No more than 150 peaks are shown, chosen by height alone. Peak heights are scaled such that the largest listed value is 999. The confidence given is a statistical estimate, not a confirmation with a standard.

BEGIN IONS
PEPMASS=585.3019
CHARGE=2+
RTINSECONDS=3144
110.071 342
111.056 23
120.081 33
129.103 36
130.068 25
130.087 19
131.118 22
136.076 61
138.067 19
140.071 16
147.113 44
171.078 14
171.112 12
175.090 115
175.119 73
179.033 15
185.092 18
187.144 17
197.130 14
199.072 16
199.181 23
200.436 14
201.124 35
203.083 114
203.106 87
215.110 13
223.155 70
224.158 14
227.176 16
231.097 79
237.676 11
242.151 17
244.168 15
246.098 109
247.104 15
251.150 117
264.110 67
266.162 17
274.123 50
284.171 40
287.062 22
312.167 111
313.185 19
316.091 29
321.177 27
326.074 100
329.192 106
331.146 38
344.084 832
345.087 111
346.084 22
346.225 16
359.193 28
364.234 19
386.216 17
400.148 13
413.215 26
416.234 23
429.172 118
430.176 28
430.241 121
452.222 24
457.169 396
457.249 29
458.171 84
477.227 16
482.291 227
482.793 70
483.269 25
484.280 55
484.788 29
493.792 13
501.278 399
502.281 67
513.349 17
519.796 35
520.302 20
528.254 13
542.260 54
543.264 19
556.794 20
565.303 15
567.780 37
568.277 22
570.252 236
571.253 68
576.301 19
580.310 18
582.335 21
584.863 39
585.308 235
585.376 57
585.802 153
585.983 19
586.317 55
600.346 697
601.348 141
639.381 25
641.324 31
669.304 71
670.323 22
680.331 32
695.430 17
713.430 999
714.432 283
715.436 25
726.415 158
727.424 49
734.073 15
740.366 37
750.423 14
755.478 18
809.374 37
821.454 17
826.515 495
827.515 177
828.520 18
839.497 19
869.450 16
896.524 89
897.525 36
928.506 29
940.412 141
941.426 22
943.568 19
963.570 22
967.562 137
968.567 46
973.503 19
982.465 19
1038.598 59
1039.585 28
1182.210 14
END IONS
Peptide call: GC(mmts)HLLVATPGR
Reliability: 99%
Alternatives: -
PTMs: methylthio (MMTS) blocking on C2
Precursor error: +4.0 ppm
Matched intensity: 66%
Neutral mass: 1168.589 Da
Order taken from the database: P9-G10
Peak labels: 110.07 Imm-H | 171.11 internal VA | 175.12 y1 | 179.03 a2 | 199.18 internal LL-CO | 223.16 internal HL-CO | 224.16 internal HL-CO iso1 | 227.18 internal LL | 251.15 internal HL | 287.06 internal C(mmts)H | 312.17 y3-NH3 | 316.09 a3 | 326.07 b3-H2O | 329.19 y3 | 344.08 b3 | 345.09 b3 iso1 | 364.23 internal HLL | 400.15 internal C(mmts)HL | 413.22 y4-NH3 | 429.17 a4 | 430.18 a4 iso1 | 430.24 y4 | 457.17 b4 | 458.17 b4 iso1 | 482.29 y9^2 | 482.79 y9^2 iso1 | 483.27 y5-H2O | 501.28 y5 | 502.28 y5 iso1 | 542.26 a5 | 543.26 a5 iso1 | 556.79 y10^2 | 570.25 b5 | 571.25 b5 iso1 | 582.34 y6-H2O | 600.35 y6 | 601.35 y6 iso1 | 713.43 y7 | 714.43 y7 iso1 | 715.44 y7 iso2 | 826.52 y8 | 827.52 y8 iso1 | 828.52 y8 iso2 | 963.57 y9
Another precursor seems to contribute: MAAGISLELHK (2+, m/z 585.32): 147.11 y1 | 274.12 b3 | 284.17 y2 | 331.15 b4 | 639.38 y5 | 726.42 y6 | 839.50 y7 | 896.52 y8 | 967.56 y9 | 1038.60 y10

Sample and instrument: In terms of species, the sample is from Rattus norvegicus. The sample: strain: BXH6 recombinant inbred; material: liver; genotype: wild type. The sample was digested using trypsin. Instrument: Orbitrap Exploris 480, HCD.